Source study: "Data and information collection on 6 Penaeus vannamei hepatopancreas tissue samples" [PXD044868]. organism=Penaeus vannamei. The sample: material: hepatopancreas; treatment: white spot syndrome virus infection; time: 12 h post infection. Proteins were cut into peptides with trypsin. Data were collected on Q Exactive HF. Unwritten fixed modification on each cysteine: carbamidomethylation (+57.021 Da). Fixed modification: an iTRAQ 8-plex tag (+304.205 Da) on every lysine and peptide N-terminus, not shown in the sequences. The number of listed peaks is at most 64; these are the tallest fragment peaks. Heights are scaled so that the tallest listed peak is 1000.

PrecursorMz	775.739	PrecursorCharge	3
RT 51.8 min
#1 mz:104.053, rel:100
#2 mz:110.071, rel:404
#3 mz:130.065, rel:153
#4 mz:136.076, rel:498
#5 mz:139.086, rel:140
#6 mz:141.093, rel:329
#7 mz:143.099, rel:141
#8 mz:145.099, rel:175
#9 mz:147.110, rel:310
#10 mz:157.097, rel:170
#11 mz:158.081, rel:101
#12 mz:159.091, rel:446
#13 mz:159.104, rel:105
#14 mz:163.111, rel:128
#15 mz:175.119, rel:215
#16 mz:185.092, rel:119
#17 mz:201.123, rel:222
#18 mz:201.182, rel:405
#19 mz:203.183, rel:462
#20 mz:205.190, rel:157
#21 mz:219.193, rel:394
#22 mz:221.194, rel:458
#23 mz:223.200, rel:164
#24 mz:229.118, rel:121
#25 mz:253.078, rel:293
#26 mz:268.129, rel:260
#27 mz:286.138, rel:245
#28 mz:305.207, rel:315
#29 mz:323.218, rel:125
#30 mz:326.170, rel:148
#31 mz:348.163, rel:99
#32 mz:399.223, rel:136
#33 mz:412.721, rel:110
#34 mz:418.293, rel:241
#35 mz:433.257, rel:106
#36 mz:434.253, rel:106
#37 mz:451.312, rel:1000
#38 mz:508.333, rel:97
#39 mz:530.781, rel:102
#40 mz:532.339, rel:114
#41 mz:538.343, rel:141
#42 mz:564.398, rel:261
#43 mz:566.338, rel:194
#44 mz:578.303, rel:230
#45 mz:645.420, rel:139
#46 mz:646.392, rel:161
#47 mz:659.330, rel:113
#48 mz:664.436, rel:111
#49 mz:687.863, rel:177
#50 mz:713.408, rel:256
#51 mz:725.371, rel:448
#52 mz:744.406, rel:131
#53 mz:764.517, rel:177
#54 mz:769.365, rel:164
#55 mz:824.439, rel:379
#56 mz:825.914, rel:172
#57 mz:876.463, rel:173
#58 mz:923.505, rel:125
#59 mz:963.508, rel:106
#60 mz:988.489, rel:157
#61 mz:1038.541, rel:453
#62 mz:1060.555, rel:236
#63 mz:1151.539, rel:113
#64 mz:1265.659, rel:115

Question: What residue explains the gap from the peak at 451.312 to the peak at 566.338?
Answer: Gap: 115.026 | Match: aspartate (D) | Residue mass: 115.027

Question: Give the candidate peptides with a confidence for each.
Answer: SGEFVVDLNPSYFDK
Confidence in the match: secure, 99%
Not ruled out: -

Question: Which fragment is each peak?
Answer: 451.312 (y1), 566.338 (y2), 713.408 (y3), 876.463 (y4), 963.508 (y5), 1060.555 (y6), 530.781 (y6++), 578.303 (b3), 725.371 (b4), 824.439 (b5), 923.505 (b6), 1038.541 (b7), 1265.659 (b9), 136.076 (Y immonium)

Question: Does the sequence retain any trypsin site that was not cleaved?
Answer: The peptide contains none.

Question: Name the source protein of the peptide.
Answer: Putative leucine-rich glioma-inactivated protein 1-like (C7M84_006289, A0A3R7MFS1), residues 136 to 150.

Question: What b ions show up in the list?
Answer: b3, b4, b5, b6, b7 and b9.

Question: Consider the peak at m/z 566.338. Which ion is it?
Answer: Identity of m/z 566.338: y2 - the last 2 residues (DK), charge 1+.